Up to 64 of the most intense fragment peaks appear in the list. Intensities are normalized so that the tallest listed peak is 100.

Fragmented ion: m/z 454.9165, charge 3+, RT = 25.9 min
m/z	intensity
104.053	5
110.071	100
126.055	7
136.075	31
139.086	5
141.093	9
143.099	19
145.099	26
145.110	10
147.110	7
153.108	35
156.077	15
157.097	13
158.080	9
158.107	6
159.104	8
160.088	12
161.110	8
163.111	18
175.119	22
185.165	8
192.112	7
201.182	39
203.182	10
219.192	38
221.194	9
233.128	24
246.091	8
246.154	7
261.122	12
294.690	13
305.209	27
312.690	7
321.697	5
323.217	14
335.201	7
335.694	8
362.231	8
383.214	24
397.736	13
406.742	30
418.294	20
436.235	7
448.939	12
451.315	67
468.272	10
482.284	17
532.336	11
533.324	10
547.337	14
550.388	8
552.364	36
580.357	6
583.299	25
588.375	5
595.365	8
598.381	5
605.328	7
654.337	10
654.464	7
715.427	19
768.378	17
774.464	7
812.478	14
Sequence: (+304.21)-YDANLVHAR
Probability correct: 0.99
Chemical formula: C53[13C]7H95N18[15N]O17
Monoisotopic mass: 1361.7359 Da
Backbone bonds with an ion: 8 of 8
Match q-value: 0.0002
Organism: Penaeus vannamei
Precursor neutral mass: 1361.728 Da
Annotated peaks: 110.071 H immonium; 136.075 Y immonium; 175.119 y1; 192.112 y3^2; 233.128 y4-NH3^2; 246.154 y2; 305.209 intact tag; 383.214 y3; 468.272 b1; 482.284 y4; 583.299 b2; 595.365 y5; 654.337 b3; 768.378 b4

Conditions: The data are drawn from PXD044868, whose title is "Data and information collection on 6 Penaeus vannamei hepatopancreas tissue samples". Organism: Penaeus vannamei. Recorded for this sample: material: hepatopancreas; treatment: white spot syndrome virus infection; time: 12 h post infection. The enzyme used for digestion was trypsin. Spectra were acquired on Q Exactive HF.